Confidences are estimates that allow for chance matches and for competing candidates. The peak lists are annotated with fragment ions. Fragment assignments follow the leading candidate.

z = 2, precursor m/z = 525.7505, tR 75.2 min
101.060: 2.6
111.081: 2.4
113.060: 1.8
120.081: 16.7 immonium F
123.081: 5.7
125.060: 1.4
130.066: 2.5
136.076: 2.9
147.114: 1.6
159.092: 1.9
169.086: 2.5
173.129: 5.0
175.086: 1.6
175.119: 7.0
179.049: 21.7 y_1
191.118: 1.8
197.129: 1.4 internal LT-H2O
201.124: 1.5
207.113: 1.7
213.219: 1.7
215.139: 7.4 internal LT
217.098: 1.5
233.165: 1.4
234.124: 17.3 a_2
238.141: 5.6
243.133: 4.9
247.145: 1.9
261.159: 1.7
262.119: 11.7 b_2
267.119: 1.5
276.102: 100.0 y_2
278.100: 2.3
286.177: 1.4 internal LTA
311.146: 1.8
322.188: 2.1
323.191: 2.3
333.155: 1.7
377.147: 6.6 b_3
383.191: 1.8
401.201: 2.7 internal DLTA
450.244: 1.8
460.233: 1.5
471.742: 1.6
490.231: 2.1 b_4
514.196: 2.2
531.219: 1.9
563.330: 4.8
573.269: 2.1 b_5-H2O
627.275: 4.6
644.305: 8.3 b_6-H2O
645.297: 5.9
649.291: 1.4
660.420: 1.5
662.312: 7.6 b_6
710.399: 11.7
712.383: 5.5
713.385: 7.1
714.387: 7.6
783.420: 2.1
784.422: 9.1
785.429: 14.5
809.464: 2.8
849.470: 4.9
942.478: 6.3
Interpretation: NFDLTAIPC(cam) (confidence 0.99)
Mods: carbamidomethylation on C9
Formula: C46H71N11O15S
Error: +1.2 ppm
Share of listed intensity explained: 54%
Bond coverage: 6 of 8
Protein: Acetyl-CoA carboxylase 1 (Acaca, P11497)
Measured neutral mass: 1049.486 Da
Stretches of unproven order: N1-F2, T5-A6

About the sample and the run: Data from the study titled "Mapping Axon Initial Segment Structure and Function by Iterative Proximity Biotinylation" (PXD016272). The material is from Rattus norvegicus. Recorded for this sample: strain: Sprague-Dawley; material: primary hippocampal neurons; extract: streptavidin pull-down of biotinylated proteins. Peptides were produced with trypsin as the protease. Fragmentation by HCD.